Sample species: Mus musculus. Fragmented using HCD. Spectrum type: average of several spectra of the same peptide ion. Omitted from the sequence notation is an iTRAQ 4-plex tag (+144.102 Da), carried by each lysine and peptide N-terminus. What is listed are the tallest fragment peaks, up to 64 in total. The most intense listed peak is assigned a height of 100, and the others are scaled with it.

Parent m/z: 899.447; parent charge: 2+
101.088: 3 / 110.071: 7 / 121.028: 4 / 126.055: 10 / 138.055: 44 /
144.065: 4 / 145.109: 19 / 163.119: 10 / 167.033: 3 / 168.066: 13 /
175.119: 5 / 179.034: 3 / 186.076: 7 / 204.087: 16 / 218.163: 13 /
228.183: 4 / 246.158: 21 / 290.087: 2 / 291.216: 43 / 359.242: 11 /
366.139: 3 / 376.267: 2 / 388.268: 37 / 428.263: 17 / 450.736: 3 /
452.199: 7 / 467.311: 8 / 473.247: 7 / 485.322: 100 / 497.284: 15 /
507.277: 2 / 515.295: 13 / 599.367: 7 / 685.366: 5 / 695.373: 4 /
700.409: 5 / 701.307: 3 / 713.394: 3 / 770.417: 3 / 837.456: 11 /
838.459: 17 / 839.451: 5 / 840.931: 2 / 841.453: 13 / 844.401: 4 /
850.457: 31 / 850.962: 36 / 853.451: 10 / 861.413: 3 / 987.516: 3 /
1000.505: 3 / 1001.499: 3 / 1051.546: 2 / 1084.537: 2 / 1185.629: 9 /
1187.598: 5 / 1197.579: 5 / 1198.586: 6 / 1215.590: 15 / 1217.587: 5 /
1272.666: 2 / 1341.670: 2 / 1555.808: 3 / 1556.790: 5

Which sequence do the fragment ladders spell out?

The precursor ion (m/z 899.447, charge 2+) has a neutral mass of 1796.879 Da.

y fragments, read from the C-terminus, starting with one water and one proton (19.018):
y1 291.216: +272.198 = K(+144.10)
y2 388.268: +97.052 = P
y3 485.322: +97.054 = P
y4 599.367: +114.045 = N
y5 700.409: +101.042 = T
y ion 987.516: +287.107 = maybe T + W; order not shown
y ion 1185.629: +198.113 = maybe P + T; order not shown
y ion 1272.666: +87.037 = S
What is left from the last y ion to MH+: 525.22 = a gap, not read here

Start at 1.007 (a proton) and follow the b series from the N-terminus:
b1 246.158: +245.151 = T with the terminal +144.10
b2 359.242: +113.084 = L/I

Given the precursor mass, the b ion at 359.242 and the y ion at 1272.666 break bonds that are 166.99 apart: S(+79.97)

Together the steps give TLS[+79.9663]S<gap 198.113><gap 287.107>TNPPK, with each open stretch written as its mass. Each L may be isoleucine.

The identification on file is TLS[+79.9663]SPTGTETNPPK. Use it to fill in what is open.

PT weighs 198.100, for the gap of 198.113.
GTE weighs 287.112, for the gap of 287.107.
Calculated mass 1796.880 Da; observed 1796.879 Da.

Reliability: high, 85%
Other possibilities: TLSS[+79.9663]PTGTETNPPK, very low, 10%
Peak assignments (first sequence):
y3 485.322
y1 291.216
y2 388.268
precursor-H3PO4^2+i 850.962
precursor-H3PO4^2 850.457
b1 246.158
cleaved tag 145.109
b3-H3PO4 428.263
b11-H3PO4 1215.590
b4-H3PO4 515.295
a1 218.163
b2 359.242
y10 1185.629
y3-H2O 467.311
y4 599.367
y5 700.409
y8 987.516
b7-H3PO4 770.417
b9-H3PO4+i 1001.499
b9-H3PO4 1000.505
b6-H3PO4 713.394
y11 1272.666
y12-H3PO4 1341.670